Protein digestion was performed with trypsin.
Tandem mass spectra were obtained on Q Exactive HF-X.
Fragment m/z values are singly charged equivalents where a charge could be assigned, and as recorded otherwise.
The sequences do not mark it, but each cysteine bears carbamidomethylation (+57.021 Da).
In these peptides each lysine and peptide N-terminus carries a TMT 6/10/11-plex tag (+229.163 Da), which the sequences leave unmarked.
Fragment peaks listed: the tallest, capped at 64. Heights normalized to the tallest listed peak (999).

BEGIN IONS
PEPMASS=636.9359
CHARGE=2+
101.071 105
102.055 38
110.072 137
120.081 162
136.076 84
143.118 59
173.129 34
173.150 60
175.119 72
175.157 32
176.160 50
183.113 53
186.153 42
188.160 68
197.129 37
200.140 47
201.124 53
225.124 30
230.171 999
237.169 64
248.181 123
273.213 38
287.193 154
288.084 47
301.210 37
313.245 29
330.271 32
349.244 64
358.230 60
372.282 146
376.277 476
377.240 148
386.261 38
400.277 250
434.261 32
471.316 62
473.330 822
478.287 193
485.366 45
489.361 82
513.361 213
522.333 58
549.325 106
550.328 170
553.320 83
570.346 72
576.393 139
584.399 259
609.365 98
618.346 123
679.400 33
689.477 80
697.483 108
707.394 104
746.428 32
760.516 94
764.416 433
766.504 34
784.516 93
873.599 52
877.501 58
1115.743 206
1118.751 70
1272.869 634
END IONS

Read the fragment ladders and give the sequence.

From precursor m/z 636.9359 and charge 2+, the neutral mass comes to 1271.857 Da.

With water plus a proton (19.018) as the starting point, the y ladder from the C-terminus reads:
y1 376.277: +357.259 = K(+229.16)
y2 489.361: +113.084 = L/I
y3 576.393: +87.032 = S
y4 689.477: +113.084 = L/I
y5 760.516: +71.039 = A
y6 873.599: +113.083 = L/I
Spacing between the final y ion and MH+: 399.27 = a gap that may be A + V, or G + L/I, after taking off the terminal +229.16 (this step gives no order)

Stepping through the b ions from the N-terminus, beginning from a proton (1.007):
b1 287.193: +286.186 = G with the terminal +229.16
b2 400.277: +113.084 = L/I
b3 513.361: +113.084 = L/I
b4 584.399: +71.038 = A
b5 697.483: +113.084 = L/I
b6 784.516: +87.033 = S
Delta (MH+ - H2O - last b): 470.34 = a gap that may be K(+229.16) + L/I (this step gives no order)

Peptide matched to the spectrum: GLLALSLK, computed mass 1271.858 Da. Note that the steps do not separate L from I.

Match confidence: confident
Marked peaks:
mz,ion
230.17,whole tag
287.19,b1
372.28,a2
376.28,y1
400.28,b2
485.37,a3
489.36,y2
513.36,b3
576.39,y3
584.40,b4
689.48,y4
697.48,b5
760.52,y5
766.50,b6-H2O
784.52,b6
873.60,y6
1272.87,precursor